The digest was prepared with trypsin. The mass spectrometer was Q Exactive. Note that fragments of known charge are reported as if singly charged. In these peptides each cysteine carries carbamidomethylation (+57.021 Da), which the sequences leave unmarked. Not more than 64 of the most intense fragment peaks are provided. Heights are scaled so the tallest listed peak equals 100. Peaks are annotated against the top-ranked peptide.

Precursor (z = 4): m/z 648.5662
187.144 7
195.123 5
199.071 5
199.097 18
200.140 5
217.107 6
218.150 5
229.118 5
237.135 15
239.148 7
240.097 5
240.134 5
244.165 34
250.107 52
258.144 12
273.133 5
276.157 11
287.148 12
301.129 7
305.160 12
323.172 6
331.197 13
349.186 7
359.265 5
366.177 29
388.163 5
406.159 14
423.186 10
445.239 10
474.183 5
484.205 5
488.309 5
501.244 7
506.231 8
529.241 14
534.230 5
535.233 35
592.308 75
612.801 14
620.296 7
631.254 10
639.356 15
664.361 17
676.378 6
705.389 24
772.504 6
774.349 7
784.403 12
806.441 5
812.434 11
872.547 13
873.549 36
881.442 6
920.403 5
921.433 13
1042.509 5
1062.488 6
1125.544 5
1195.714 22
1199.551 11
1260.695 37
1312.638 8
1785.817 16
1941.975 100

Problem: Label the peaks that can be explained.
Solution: 244.165 y2 +PK, 331.197 y3 +S, 445.239 y4 +N, 592.308 y5 +F, 705.389 y6 +L, 806.441 y7 +T, 620.296 y22++++, 229.118 b2 +LD, 366.177 b3 +H, 529.241 b4 +Y, 1062.488 b9, 1199.551 b10 +H, 1312.638 b11 +L, 1785.817 b16, 501.244 a4, 388.163 int(SYH), 474.183 int(PSSSD)

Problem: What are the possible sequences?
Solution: LDHYPSVSYHLPSSSDTLFNSPK
Est. probability: 99%